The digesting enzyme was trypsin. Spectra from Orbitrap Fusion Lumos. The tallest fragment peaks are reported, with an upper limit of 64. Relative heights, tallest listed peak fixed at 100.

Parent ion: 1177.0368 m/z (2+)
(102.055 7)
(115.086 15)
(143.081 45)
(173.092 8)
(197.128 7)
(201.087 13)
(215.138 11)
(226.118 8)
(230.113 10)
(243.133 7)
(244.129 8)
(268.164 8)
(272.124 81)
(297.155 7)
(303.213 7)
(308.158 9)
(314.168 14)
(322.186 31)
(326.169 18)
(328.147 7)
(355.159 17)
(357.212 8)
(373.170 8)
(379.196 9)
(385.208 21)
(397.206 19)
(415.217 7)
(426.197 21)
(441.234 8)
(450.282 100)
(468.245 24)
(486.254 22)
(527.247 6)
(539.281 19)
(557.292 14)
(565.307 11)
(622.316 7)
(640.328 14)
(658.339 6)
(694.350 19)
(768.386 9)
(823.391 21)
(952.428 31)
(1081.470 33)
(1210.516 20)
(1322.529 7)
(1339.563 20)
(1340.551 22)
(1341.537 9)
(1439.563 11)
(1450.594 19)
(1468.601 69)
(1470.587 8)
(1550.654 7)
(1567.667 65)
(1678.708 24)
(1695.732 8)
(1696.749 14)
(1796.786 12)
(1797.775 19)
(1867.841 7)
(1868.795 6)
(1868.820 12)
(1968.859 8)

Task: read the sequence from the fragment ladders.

The neutral mass calculated from the precursor m/z 1177.0368 and charge 2+ is 2352.059 Da.

y ladder from the C-terminus, baseline water + proton = 19.018:
y2 303.213: +284.195 = possibly K + R (order not shown)
y3 450.282: +147.069 = F
y4 565.307: +115.025 = D
y5 694.350: +129.043 = E
y6 823.391: +129.041 = E
y7 952.428: +129.037 = E
y8 1081.470: +129.042 = E
y9 1210.516: +129.046 = E
y10 1339.563: +129.047 = E
y11 1468.601: +129.038 = E
y12 1567.667: +99.066 = V
y13 1695.732: +128.065 = Q
y14 1796.786: +101.054 = T
y16 1968.859: +172.073 = possibly A + T (order not shown)
The gap from the last y ion to the whole peptide (MH+) is 384.21, which corresponds to a gap, not read here

b ions, from the N-terminus, starting at a proton (1.007):
b2 143.081: +142.074 = perhaps A + A
b3 272.124: +129.043 = E
b4 385.208: +113.084 = L/I
b5 486.254: +101.046 = T
b6 557.292: +71.038 = A
b7 658.339: +101.047 = T

From these steps alone: [142.074 Da]ELTATQVEEEEEEEDF[284.195 Da]. Leu and Ile weigh the same, so both are written L.

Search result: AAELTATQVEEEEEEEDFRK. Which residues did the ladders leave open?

Gap 142.074 -> AA (142.074)
Gap 284.195 -> RK (284.196)
The whole peptide comes to 2352.060 Da, against 2352.059 measured.

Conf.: 99%
Identified fragments: imm(E) 102.055, a2 115.086, b2 143.081, internal TA 173.092, internal LT-18 197.128, internal AE 201.087, internal LT 215.138, internal TQ 230.113, internal EL 243.133, a3 244.129, b3 272.124, y2 303.213, internal AEL 314.168, a4 357.212, b4 385.208, internal AELT 415.217, y3 450.282, b5-18 468.245, b5 486.254, b6-18 539.281, b6 557.292, y4 565.307, b7-18 640.328, b7 658.339, y5 694.350, b8-18 768.386, y6 823.391, y7 952.428, y8 1081.470, y9 1210.516, y10-17 1322.529, y10 1339.563, y11-18 1450.594, y11 1468.601, y12-17 1550.654, y12 1567.667, y13-17 1678.708, y13 1695.732, y13 isotope 1696.749, y14 1796.786, y14 isotope 1797.775, y16 1968.859